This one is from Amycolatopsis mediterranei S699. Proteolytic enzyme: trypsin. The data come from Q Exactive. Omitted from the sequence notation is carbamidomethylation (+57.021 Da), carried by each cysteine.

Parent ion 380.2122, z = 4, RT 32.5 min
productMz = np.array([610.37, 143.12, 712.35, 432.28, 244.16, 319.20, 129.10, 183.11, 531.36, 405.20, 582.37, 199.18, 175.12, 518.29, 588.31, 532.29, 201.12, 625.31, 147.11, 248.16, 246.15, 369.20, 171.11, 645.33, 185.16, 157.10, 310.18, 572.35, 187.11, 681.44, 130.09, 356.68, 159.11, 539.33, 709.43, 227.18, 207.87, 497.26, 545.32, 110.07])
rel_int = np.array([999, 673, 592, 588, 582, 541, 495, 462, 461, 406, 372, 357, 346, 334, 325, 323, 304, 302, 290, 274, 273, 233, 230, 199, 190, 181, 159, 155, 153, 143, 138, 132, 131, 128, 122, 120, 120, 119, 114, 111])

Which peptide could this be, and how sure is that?
VSRPVAVPSGAQGHR - 99%

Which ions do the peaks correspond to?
{"imm(H)": 110.07, "a2": 159.11, "y1": 175.12, "b2": 187.11, "y7++": 356.68, "y3": 369.20, "y8++": 405.20, "y4": 497.26, "b5": 539.33, "a6": 582.37, "b6": 610.37, "y6": 625.31, "a7": 681.44, "b7": 709.43, "y7": 712.35}

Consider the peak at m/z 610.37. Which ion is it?
m/z 610.37 corresponds to b6, i.e. the first 6 residues (VSRPVA), charge 1+.

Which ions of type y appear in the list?
y1, y3, y4, y6, y7 and y8.